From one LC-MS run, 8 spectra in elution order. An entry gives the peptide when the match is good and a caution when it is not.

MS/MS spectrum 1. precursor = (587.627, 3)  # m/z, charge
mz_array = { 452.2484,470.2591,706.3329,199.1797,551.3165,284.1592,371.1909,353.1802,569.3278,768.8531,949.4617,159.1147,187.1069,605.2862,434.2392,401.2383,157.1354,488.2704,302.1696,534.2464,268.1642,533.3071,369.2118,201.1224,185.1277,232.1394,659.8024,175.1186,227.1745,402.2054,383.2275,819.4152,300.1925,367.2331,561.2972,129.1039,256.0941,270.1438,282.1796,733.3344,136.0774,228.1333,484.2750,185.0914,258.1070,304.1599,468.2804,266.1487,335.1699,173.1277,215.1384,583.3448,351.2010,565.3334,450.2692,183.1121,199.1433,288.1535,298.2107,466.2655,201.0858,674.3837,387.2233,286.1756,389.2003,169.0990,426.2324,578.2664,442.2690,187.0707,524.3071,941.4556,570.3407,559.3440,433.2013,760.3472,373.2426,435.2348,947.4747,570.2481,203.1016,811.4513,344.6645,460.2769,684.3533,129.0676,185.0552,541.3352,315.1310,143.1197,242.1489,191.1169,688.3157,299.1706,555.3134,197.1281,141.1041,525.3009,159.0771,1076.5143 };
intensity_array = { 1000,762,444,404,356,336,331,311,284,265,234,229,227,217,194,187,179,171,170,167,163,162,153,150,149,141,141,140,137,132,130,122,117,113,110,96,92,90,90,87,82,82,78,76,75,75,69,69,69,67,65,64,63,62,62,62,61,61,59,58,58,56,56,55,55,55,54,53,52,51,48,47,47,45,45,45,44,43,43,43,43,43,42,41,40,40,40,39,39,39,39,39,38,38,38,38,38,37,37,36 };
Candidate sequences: {"ALLGEAEEQITATEER as its M+1 isotope": 0.99}
Calculated mass: 1758.8636 Da
Fragment annotation: {"y1": 175.1186, "y2": 304.1599, "y3": 433.2013, "y4": 534.2464, "y5": 605.2862, "y6": 706.3329, "y7": 819.4152, "y8": 947.4747, "y9": 1076.5143, "b2": 185.1277, "b3": 298.2107, "b5": 484.2750, "b6": 555.3134, "b7": 684.3533, "b9": 941.4556, "y6-H2O": 688.3157, "y6-H2O²⁺": 344.6645, "b5-H2O": 466.2655, "a2": 157.1354}

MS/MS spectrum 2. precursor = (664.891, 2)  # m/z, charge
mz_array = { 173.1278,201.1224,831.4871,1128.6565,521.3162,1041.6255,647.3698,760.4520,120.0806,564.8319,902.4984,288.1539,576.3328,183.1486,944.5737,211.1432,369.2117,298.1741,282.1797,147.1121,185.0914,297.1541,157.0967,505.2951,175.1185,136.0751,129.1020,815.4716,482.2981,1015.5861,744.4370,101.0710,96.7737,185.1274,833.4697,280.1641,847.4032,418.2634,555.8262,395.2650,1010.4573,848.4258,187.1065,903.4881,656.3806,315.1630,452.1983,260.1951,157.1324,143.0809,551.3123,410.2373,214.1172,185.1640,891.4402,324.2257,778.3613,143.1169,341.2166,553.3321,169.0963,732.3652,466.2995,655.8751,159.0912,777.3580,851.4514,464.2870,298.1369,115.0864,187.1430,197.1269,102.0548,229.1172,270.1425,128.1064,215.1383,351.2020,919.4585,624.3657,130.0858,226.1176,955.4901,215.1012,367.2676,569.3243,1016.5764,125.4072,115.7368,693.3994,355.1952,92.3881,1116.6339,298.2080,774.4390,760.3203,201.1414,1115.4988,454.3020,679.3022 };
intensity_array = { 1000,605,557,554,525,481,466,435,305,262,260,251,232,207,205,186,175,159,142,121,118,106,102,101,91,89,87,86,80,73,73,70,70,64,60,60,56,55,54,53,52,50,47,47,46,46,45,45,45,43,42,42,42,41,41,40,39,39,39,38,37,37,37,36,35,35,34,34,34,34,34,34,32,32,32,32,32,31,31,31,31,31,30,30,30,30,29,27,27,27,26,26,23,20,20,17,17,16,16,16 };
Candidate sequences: {"TVSPLALAASSAIK": 0.99}
Calculated mass: 1327.7711 Da
Fragment annotation: {"y1": 147.1121, "y2": 260.1951, "y4": 418.2634, "y5": 505.2951, "y6": 576.3328, "y7": 647.3698, "y8": 760.4520, "y9": 831.4871, "y10": 944.5737, "y11": 1041.6255, "y11²⁺": 521.3162, "y12": 1128.6565, "y12²⁺": 564.8319, "b2": 201.1224, "b3": 288.1539, "b6": 569.3243, "y1-H2O": 129.1020, "y1-NH3": 130.0858, "y12-H2O²⁺": 555.8262, "b3-H2O": 270.1425, "b6-H2O": 551.3123, "a2": 173.1278, "p-NH3²⁺": 656.3806, "int. AA-CO": 115.0864, "int. AA": 143.0809, "int. SP-CO": 157.0967, "int. LA-CO": 157.1324, "int. VS-H2O": 169.0963, "int. PL-CO": 183.1486, "int. SP": 185.0914, "int. LA": 185.1274, "int. VS": 187.1065, "int. PL": 211.1432, "int. SPL-H2O": 280.1641, "int. PLA": 282.1797, "int. SPL": 298.1741, "int. SPLA": 369.2117, "int. PLAL": 395.2650, "int. PLALA": 466.2995}

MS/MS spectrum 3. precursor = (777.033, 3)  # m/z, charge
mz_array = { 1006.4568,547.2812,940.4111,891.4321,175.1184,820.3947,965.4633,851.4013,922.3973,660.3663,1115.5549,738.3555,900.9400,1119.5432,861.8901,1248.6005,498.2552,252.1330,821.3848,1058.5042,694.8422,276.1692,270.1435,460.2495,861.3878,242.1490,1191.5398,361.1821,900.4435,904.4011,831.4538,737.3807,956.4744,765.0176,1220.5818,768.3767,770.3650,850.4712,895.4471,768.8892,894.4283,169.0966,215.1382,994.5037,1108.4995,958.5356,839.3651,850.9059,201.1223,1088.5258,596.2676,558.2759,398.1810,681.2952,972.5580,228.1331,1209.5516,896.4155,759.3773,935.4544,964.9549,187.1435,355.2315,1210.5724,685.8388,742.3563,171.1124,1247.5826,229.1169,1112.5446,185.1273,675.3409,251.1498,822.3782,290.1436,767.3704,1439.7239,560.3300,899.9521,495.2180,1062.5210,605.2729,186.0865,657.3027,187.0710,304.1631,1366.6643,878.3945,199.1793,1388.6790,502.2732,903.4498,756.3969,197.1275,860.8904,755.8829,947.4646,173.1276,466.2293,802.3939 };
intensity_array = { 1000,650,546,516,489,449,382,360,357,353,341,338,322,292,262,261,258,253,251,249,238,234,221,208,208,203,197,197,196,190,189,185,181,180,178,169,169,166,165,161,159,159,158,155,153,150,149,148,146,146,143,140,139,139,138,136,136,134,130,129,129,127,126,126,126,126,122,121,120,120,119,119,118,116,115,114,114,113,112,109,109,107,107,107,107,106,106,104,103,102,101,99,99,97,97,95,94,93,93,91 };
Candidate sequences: {"LHEDWGTTPATIDAC(+57.02)LSVADR as its M+1 isotope": 0.99}
Calculated mass: 2327.0852 Da
Fragment annotation: {"y1": 175.1184, "y2": 290.1436, "y3": 361.1821, "y4": 460.2495, "y5": 547.2812, "y6": 660.3663, "y7": 820.3947, "y8": 891.4321, "y9": 1006.4568, "y10": 1119.5432, "y11": 1220.5818, "y13": 1388.6790, "y13²⁺": 694.8422, "b2": 251.1498, "b4": 495.2180, "b5": 681.2952, "b7": 839.3651, "b8": 940.4111, "b10": 1108.4995, "b11": 1209.5516, "b11²⁺": 605.2729, "y13-H2O²⁺": 685.8388, "b8-H2O": 922.3973, "b11-H2O": 1191.5398, "b11-H2O²⁺": 596.2676, "int. TPA-H2O": 252.1330, "int. TPA": 270.1435, "int. PATID": 498.2552}

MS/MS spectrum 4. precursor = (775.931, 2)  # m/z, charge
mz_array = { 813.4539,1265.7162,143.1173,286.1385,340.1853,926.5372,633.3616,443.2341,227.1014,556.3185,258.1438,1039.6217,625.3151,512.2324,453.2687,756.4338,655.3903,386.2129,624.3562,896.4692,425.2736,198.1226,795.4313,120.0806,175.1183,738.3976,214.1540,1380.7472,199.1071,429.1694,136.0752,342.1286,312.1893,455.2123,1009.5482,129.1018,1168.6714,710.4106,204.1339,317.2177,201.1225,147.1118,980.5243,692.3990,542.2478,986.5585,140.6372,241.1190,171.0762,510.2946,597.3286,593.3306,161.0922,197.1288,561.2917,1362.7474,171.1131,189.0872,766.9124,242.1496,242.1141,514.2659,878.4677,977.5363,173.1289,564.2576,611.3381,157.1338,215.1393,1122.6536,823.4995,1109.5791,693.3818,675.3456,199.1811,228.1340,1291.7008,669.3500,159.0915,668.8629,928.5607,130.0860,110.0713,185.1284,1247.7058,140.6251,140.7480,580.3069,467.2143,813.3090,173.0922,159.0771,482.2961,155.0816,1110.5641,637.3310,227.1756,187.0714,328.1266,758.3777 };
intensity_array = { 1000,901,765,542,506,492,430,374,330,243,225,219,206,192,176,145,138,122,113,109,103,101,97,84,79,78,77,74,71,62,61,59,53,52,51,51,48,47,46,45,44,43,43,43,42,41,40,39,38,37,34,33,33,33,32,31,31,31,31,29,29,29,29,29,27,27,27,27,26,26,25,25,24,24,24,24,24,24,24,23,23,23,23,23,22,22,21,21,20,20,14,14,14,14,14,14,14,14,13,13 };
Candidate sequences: {"(+57.02)-IDPELIGTVIGPGGR": 0.85}
Calculated mass: 1549.8464 Da
Fragment annotation: {"y1": 175.1183, "y4": 386.2129, "y5": 443.2341, "y6": 556.3185, "y7": 655.3903, "y8": 756.4338, "y9": 813.4539, "y10": 926.5372, "y11": 1039.6217, "y12": 1168.6714, "y13": 1265.7162, "y13²⁺": 633.3616, "y14": 1380.7472, "b1": 171.1131, "b2": 286.1385, "b4": 512.2324, "b5": 625.3151, "b6": 738.3976, "b8": 896.4692, "y13-H2O": 1247.7058, "y13-H2O²⁺": 624.3562, "a1": 143.1173, "a2": 258.1438, "a6": 710.4106, "int. GP": 155.0816, "int. GT": 159.0771, "int. TV-CO": 173.1289, "int. PE-CO": 199.1071, "int. LI-CO": 199.1811, "int. TV": 201.1225, "int. PE": 227.1014, "int. LI": 227.1756, "int. PEL": 340.1853, "int. DPE": 342.1286, "int. PELI": 453.2687, "int. DPEL": 455.2123, "int. PELIGT": 611.3381}

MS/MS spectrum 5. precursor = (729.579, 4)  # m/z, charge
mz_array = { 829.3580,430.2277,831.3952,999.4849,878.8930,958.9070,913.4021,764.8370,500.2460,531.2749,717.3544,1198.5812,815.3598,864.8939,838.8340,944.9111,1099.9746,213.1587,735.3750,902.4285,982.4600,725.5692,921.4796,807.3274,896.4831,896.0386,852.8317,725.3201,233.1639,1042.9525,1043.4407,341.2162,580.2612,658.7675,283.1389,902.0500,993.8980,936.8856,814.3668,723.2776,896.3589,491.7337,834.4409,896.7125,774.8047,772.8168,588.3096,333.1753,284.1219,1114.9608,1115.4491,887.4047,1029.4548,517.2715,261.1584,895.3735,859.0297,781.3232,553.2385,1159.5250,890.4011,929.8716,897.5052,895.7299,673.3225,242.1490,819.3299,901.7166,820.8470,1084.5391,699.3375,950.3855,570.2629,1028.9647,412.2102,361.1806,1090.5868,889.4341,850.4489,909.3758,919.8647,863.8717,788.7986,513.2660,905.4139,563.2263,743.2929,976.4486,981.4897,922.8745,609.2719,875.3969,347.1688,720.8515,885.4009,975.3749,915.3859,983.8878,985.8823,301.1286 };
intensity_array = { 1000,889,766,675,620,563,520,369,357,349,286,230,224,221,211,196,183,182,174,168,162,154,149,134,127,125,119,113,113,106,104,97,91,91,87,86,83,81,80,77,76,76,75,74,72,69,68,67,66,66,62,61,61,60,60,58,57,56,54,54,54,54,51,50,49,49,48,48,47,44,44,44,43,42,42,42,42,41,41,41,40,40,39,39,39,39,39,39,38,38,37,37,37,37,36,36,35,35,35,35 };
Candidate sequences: {"VLQAFQYVQSNPDEVC(+57.02)PANWTPGEK with a calcium ion in place of two protons (+37.947 Da) (unlocalised)": 0.90}
Fragment annotation: {"y3": 333.1753, "y4": 430.2277, "y5": 531.2749, "y6": 717.3544, "y7": 831.3952, "y8": 902.4285, "y9": 999.4849, "y9²⁺": 500.2460, "y10": 1159.5250, "y10²⁺": 580.2612, "y14²⁺": 819.3299, "y16²⁺": 919.8647, "y17²⁺": 983.8878, "y19²⁺": 1114.9608, "b2": 213.1587, "b3": 341.2162, "b7": 850.4489, "y5-H2O": 513.2660, "y6-H2O": 699.3375, "y7-NH3": 814.3668, "y8-NH3": 885.4009, "y9-NH3": 982.4600, "y9-NH3²⁺": 491.7337, "y17-NH3²⁺": 975.3749, "p-NH3⁴⁺": 725.3201, "int. PAN": 283.1389, "int. PGE": 284.1219, "int. QAF": 347.1688, "int. PANWT": 570.2629, "p-NH3⁴⁺+i": 725.5692}

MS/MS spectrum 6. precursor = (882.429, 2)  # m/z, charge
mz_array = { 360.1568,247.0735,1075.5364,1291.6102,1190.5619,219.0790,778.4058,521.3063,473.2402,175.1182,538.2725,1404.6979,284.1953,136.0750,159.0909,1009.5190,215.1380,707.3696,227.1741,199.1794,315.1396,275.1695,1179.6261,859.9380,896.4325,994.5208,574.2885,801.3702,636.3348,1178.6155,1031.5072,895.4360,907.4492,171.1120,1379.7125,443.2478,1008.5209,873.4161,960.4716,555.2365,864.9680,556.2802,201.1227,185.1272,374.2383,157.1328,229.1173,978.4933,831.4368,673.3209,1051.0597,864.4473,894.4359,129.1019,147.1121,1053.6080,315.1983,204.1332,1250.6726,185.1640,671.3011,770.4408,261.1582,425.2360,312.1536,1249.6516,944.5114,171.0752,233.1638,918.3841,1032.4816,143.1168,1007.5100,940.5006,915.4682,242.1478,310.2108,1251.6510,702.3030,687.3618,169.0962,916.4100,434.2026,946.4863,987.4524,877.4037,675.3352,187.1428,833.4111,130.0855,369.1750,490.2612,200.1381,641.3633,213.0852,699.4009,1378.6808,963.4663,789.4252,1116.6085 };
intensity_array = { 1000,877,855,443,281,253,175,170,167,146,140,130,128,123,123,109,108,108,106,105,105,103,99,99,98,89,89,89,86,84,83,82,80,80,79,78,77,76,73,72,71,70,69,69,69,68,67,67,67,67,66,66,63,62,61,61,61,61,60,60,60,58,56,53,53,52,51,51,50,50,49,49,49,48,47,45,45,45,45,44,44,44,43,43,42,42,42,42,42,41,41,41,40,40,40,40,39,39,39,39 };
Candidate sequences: no reliable match

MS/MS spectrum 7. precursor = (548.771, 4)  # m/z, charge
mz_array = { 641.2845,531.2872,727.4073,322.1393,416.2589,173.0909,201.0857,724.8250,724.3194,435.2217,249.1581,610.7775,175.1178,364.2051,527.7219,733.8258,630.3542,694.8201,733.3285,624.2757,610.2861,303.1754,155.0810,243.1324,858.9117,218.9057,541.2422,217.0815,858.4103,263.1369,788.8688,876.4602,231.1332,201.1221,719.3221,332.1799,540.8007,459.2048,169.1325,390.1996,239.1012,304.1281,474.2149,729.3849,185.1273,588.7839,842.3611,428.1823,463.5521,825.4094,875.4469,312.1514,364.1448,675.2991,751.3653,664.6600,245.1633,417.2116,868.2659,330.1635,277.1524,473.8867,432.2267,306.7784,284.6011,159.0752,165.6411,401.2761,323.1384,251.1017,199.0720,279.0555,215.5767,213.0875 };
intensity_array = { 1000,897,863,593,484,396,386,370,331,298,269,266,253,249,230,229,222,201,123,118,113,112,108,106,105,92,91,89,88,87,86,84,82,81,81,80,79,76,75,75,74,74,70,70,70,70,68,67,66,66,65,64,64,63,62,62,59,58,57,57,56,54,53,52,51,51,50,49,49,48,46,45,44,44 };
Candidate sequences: {"AEYLVDLPDINPSPVDLQR and a potassium ion in place of a proton (+37.956 Da), position not fixed by the fragments": 0.90}
Fragment annotation: {"y1": 175.1178, "y2": 303.1754, "y3": 416.2589, "y4": 531.2872, "y5": 630.3542, "y6": 727.4073, "y6²⁺": 364.2051, "y12²⁺": 694.8201, "y13²⁺": 751.3653, "y15²⁺": 858.4103, "b2": 201.0857, "b3": 364.1448, "a2": 173.0909, "int. PVD": 312.1514, "y15²⁺+i": 858.9117}

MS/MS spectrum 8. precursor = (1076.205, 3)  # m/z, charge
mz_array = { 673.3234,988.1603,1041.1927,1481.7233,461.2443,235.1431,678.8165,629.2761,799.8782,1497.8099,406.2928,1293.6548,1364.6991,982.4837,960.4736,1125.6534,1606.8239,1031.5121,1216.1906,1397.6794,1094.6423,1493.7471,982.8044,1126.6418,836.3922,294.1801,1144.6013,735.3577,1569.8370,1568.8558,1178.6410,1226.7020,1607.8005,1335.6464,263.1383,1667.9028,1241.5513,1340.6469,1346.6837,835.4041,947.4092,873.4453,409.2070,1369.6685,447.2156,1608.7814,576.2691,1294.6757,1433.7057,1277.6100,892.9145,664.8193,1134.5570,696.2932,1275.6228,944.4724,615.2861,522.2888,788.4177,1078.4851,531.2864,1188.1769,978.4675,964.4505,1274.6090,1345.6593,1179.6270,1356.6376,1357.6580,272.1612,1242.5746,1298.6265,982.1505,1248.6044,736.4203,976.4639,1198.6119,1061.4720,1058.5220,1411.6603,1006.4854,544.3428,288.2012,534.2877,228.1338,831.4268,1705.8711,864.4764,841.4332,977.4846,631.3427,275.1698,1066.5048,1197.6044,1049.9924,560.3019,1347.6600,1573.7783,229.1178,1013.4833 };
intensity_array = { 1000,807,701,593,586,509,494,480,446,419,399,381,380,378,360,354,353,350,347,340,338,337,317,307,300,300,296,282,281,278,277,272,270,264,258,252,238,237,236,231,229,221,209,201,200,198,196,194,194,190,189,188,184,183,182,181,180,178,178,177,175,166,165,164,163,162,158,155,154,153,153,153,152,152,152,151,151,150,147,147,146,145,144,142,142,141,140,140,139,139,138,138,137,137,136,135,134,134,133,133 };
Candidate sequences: {"YVPAGGPSGGDGGHGGPVVLEADSNLQTLLDFK as its M+2 isotope": 0.90}
Calculated mass: 3223.5786 Da
Fragment annotation: {"y2": 294.1801, "y3": 409.2070, "y4": 522.2888, "y6": 736.4203, "y7": 864.4764, "y10": 1178.6410, "y11": 1293.6548, "y12": 1364.6991, "y13": 1493.7471, "y14": 1606.8239, "y15": 1705.8711, "y25²⁺": 1248.6044, "y27²⁺": 1340.6469, "y29²⁺": 1397.6794, "y31²⁺": 1481.7233, "b2": 263.1383, "y12-H2O": 1346.6837, "y12-NH3": 1347.6600, "a2": 235.1431}

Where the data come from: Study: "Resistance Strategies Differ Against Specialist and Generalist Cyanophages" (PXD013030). Proteins extracted in 2% SDC with sonication, reduced, alkylated and digested twice with trypsin, desalted on C18 tips; label-free reverse-phase nanoLC (180 min gradient) on a Q Exactive Plus, positive mode, top-10 HCD. Cleavage enzyme: trypsin. Fragmentation used: HCD.